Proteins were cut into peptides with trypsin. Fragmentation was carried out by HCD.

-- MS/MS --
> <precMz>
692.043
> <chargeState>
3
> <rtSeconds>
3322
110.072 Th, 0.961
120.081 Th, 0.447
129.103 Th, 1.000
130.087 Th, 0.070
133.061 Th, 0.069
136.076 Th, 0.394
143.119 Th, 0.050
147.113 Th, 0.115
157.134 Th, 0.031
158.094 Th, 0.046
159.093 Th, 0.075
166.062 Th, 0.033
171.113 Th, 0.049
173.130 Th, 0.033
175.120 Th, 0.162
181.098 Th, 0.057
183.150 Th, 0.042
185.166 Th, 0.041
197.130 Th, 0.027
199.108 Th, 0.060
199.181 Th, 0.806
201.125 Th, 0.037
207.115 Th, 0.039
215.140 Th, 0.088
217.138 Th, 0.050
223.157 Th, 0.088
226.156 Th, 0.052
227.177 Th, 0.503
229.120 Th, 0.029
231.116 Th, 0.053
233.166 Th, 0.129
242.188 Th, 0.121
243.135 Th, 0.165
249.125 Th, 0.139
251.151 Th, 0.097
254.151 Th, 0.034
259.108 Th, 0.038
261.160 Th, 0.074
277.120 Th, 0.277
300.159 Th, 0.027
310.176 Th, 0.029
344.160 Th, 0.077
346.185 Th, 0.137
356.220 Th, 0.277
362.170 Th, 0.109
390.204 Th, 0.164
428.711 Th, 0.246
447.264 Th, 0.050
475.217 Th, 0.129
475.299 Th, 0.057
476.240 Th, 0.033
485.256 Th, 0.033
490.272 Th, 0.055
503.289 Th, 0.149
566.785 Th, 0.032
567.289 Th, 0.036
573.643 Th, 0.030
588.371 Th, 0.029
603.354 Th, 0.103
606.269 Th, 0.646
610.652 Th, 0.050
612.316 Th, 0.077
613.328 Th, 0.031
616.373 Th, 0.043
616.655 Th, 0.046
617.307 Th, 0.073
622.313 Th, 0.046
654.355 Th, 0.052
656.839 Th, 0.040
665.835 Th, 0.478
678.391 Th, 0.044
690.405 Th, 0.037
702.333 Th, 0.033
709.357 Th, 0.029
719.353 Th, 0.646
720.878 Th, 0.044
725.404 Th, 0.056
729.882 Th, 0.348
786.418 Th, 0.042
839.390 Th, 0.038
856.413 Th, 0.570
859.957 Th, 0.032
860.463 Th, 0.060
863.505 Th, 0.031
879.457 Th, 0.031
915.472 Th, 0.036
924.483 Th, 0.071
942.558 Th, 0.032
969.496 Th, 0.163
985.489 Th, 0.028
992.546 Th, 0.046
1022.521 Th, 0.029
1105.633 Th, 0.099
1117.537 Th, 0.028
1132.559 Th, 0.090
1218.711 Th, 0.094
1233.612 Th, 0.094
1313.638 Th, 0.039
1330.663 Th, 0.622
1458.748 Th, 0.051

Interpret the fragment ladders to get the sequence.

The neutral mass calculated from the precursor m/z 692.043 and charge 3+ is 2073.107 Da.

The y-ion series, read from the C-terminus, with a start of 19.018 (water plus a proton):
y1 175.120: +156.102 = R
y3 346.185: +171.065 = a gap that could be G + N
y5 606.269: +260.084 = a gap that could be E + M
y6 719.353: +113.084 = L/I
y7 856.413: +137.060 = H
y8 969.496: +113.083 = L/I
y9 1132.559: +163.063 = Y
y10 1233.612: +101.053 = T
y11 1330.663: +97.051 = P
y12 1458.748: +128.085 = K
From the end of the y ladder to the whole peptide (MH+): 615.37 = a stretch that the mass alone does not identify

b series read N-terminus first; origin at a proton (1.007):
b2 227.177: +226.170 = maybe L/I + L/I
b3 356.220: +129.043 = E
b4 503.289: +147.069 = F
b5 616.373: +113.084 = L/I
b? 1105.633: +489.260 = a stretch that the mass alone does not identify
b? 1218.711: +113.078 = L/I

Putting the steps together: [gap 226.170]EFLKPTYLHL[gap 260.084][gap 171.065]R. This is not a full sequence. Each L may be isoleucine.

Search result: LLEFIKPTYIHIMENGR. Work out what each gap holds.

The gap of 226.170 is LL, calculated 226.168.
The gap of 260.084 is ME, calculated 260.083.
The gap of 171.065 is NG, calculated 171.064.
Its calculated mass is 2073.108 Da, and the precursor gives 2073.107.

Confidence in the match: 99%
Annotated peaks: {"175.120": "y1+", "346.185": "y3+", "606.269": "y5+", "719.353": "y6+", "856.413": "y7+", "428.711": "y7++", "969.496": "y8+", "485.256": "y8++", "1132.559": "y9+", "566.785": "y9++", "1233.612": "y10+", "617.307": "y10++", "1330.663": "y11+", "665.835": "y11++", "1458.748": "y12+", "729.882": "y12++", "786.418": "y13++", "859.957": "y14++", "573.643": "y14+++", "924.483": "y15++", "616.655": "y15+++", "654.355": "y16+++", "227.177": "b2+", "356.220": "b3+", "503.289": "b4+", "616.373": "b5+", "1105.633": "b9+", "1218.711": "b10+", "678.391": "b11++", "158.094": "y1-NH3+", "702.333": "y6-NH3+", "839.390": "y7-NH3+", "1313.638": "y11-NH3+", "720.878": "y12-H2O++", "915.472": "y15-H2O++", "199.181": "a2+", "171.113": "PT-CO internal", "181.098": "PT-H2O internal", "199.108": "PT internal", "215.140": "LE-CO internal", "223.157": "IH-CO internal", "226.156": "KP internal", "233.166": "FI-CO internal", "242.188": "IK internal", "243.135": "LE internal", "249.125": "EF-CO internal", "251.151": "IH internal", "259.108": "EF-H2O internal", "261.160": "FI internal", "277.120": "EF internal", "344.160": "PTY-H2O internal", "362.170": "PTY internal", "390.204": "LEF internal", "612.316": "PTYIH internal", "725.404": "PTYIHI internal", "110.072": "immonium H", "120.081": "immonium F", "136.076": "immonium Y", "567.289": "y9++ iso1", "860.463": "y14++ iso1"}